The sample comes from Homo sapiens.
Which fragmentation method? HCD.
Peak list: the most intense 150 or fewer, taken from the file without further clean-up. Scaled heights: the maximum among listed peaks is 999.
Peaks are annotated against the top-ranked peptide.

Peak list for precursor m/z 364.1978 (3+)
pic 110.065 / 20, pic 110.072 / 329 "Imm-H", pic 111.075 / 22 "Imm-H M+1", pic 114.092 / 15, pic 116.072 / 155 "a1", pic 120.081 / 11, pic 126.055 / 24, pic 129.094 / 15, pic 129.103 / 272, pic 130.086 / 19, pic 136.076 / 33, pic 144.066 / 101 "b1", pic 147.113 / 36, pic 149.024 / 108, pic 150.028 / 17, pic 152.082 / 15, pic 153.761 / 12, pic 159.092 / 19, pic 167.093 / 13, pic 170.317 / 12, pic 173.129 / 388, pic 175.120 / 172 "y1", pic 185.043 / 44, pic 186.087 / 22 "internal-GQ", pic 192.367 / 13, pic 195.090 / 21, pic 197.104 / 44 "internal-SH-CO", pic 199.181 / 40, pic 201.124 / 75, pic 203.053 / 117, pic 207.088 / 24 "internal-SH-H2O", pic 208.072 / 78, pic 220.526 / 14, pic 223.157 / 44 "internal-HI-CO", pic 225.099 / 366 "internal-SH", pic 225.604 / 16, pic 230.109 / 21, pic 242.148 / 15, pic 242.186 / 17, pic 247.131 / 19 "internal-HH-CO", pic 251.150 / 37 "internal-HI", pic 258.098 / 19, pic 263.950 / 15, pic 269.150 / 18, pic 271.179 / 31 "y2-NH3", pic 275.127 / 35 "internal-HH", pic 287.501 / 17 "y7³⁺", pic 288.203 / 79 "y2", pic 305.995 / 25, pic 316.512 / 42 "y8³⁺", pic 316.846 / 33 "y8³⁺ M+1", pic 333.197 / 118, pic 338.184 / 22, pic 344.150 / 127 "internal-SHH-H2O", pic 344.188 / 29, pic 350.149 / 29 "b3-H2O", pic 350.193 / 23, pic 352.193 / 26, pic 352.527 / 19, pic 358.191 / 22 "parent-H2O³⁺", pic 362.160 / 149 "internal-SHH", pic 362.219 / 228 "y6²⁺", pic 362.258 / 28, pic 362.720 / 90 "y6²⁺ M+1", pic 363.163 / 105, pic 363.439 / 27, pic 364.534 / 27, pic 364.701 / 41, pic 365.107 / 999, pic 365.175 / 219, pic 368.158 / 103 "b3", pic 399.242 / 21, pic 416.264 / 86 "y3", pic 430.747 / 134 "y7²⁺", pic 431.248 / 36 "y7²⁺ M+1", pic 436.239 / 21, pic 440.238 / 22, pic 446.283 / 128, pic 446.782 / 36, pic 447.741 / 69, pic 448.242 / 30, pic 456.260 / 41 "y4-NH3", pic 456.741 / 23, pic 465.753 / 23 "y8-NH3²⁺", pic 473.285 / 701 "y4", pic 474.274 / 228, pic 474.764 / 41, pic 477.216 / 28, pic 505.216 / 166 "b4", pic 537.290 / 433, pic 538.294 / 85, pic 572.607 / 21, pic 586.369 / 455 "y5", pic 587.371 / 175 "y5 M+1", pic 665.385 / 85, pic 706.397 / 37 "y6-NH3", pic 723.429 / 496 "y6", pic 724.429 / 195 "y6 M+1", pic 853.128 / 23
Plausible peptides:
  [Acetyl]-TSHHIGQLR, probability 0.99
Modified residues: acetylation on the N-terminus; Elemental formula: C46H75N17O14; Calculated monoisotopic mass: 1089.5679 Da; Mass error: +3.3 ppm; Bond coverage: 8 of 8; Protein's organism: Homo sapiens